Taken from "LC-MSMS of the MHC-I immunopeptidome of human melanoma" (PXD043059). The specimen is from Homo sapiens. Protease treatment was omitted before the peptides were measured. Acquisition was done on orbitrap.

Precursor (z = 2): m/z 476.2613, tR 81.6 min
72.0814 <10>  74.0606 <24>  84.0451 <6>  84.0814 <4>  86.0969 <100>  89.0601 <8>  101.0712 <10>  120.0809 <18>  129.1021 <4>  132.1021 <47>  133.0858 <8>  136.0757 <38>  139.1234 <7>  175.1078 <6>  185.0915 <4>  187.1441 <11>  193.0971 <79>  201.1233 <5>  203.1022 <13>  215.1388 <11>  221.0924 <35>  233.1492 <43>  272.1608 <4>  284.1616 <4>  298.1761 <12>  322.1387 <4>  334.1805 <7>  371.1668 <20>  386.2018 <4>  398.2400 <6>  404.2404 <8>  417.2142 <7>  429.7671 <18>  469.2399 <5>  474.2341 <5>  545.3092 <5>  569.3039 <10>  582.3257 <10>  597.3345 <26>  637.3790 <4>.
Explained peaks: {"86.0969": "immonium L/I", "193.0971": "a2", "132.1021": "y1", "233.1492": "y2", "136.0757": "immonium Y", "221.0924": "b2", "74.0606": "immonium T", "203.1022": "internal-TT", "215.1388": "y2-18", "72.0814": "immonium V", "101.0712": "immonium Q", "334.1805": "b3", "175.1078": "internal-TT-28", "84.0451": "immonium Q-17", "398.2400": "internal-LGQV", "201.1233": "internal-VT", "386.2018": "internal-GQVT", "185.0915": "internal-TT-18"}
Best match: GYLGQVTTI 0.95
Chemical formula: C43H70N10O14
Calculated mass: 950.5073 Da
Error: +0.8 ppm
Bond coverage: 4 of 8
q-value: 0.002
Protein: SUMO-activating enzyme subunit 2 (UBA2, Q9UBT2)
Location: 143-151
Neutral mass: 950.508 Da
Order not shown by the fragments: G1-Y2, G4-T7